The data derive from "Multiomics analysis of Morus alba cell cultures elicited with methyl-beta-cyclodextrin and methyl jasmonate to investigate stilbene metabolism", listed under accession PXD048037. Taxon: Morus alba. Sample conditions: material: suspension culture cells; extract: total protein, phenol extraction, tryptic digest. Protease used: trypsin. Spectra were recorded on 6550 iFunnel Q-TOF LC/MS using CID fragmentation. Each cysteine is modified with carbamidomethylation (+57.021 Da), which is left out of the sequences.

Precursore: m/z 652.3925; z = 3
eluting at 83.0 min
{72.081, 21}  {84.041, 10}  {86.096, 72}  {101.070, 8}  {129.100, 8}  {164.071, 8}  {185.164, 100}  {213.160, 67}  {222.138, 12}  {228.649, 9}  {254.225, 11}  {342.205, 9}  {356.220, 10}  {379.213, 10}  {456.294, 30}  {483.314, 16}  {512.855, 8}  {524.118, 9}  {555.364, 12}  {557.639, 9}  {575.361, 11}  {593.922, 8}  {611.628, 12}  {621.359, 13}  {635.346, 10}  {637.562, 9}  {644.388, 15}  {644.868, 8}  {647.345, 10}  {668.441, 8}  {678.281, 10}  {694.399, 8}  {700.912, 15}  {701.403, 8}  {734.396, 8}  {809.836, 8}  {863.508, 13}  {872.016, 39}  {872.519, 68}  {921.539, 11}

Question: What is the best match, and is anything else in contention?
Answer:
  LVELLTHPSPTVLVPALR 99%

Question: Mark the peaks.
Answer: 72.081 -> immonium V, 86.096 -> immonium L/I, 185.164 -> a2+, 213.160 -> b2+, 228.649 -> y4++, 342.205 -> b3+, 356.220 -> internal ELL, 456.294 -> y4+, 483.314 -> y9++, 555.364 -> y5+, 575.361 -> y11++, 668.441 -> y6+, 694.399 -> y13++, 700.912 -> b13++, 863.508 -> y16-NH3++, 872.016 -> y16++, 872.519 -> y16++ 13C, 921.539 -> y17++